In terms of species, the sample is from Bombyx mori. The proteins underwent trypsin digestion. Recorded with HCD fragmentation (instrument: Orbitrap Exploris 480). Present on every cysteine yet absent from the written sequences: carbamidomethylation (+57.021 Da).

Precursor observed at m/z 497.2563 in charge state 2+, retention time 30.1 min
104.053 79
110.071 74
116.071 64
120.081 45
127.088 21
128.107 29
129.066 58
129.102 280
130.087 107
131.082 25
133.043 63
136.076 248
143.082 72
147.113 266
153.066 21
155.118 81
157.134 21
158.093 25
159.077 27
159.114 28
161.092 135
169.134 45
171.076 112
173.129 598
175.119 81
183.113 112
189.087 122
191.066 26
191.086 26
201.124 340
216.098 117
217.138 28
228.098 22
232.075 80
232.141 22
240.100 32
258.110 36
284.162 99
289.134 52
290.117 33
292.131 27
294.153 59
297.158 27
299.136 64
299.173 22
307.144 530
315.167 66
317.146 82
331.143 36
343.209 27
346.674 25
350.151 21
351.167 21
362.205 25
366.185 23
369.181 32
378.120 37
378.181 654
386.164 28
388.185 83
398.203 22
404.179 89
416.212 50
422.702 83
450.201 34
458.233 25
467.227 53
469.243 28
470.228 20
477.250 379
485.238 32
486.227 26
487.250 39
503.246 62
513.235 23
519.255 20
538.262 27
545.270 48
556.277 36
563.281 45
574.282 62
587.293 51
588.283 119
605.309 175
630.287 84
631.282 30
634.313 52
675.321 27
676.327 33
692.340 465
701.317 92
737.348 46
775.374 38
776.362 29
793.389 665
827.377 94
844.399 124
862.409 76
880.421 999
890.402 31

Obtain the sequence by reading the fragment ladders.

The 2+ precursor at m/z 497.2563 corresponds to a neutral mass of 992.498 Da.

y series from the C-terminal end, starting value H2O + H+ (19.018):
y1 147.113: +128.095 = K
y2 307.144: +160.031 = C(+57.02)
y3 378.181: +71.037 = A
y4 477.250: +99.069 = V
y5 605.309: +128.059 = Q
y6 692.340: +87.031 = S
y7 793.389: +101.049 = T
y8 880.421: +87.032 = S
Step from the final y ion to the whole peptide (MH+): 113.08 = L/I

The spectrum matches ISTSQVACK, whose calculated mass is 992.496 Da. The steps do not tell L from I, so the letters chosen there are not shown by the ladders.

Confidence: 0.99
Annotation:
880.421  y8
793.389  y7
378.181  y3
173.129  a2
307.144  y2
692.340  y6
477.250  y4
201.124  b2
129.102  y1-18
147.113  y1
605.309  y5
161.092  internal-ST-28
189.087  internal-ST
588.283  y5-17
216.098  internal-SQ
183.113  b2-18
171.076  internal-ST-18
130.087  y1-17
284.162  b3-18
404.179  internal-STSQ
317.146  internal-TSQ
232.075  internal-AC
862.409  y8-18
315.167  internal-SQV
299.136  internal-TSQ-18
133.043  Imm-C(cam)
289.134  y2-18
416.212  internal-TSQV
775.374  y7-18
331.143  internal-VAC
290.117  y2-17
776.362  y7-17
297.158  internal-SQV-18
346.674  y6(2+)
299.173  internal-QVA